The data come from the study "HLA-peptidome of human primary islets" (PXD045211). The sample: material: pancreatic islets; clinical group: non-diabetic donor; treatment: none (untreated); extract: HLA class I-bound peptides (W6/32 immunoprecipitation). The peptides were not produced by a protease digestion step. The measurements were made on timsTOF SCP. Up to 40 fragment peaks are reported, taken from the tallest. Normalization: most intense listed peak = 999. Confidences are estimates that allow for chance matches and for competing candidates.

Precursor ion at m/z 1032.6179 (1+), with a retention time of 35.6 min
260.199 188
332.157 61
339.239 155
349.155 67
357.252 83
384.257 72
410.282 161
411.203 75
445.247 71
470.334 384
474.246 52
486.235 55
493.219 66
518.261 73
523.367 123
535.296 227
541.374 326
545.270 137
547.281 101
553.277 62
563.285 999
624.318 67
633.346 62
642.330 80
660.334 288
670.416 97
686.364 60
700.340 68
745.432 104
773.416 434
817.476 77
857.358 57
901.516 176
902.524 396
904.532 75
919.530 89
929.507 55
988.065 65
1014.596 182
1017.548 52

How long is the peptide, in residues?
9 amino acid residues.

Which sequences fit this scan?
{"KSFEAPIKL": "high, 99%"}

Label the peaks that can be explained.
| m/z | ion |
|---|---|
| 260.20 | y2 |
| 339.24 | internal-PIK |
| 410.28 | internal-APIK |
| 470.33 | y4 |
| 474.25 | b4-18 |
| 535.30 | a5 |
| 541.37 | y5 |
| 545.27 | b5-18 |
| 563.29 | b5 |
| 642.33 | b6-18 |
| 660.33 | b6 |
| 670.42 | y6 |
| 745.43 | a7 |
| 773.42 | b7 |
| 817.48 | y7 |
| 901.52 | b8 |
| 904.53 | y8 |
| 1014.60 | prec-18 |

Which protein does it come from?
Signal peptide peptidase (HM13, Q8TCT9), residues 234 to 242.

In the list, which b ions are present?
b5, b6, b7 and b8.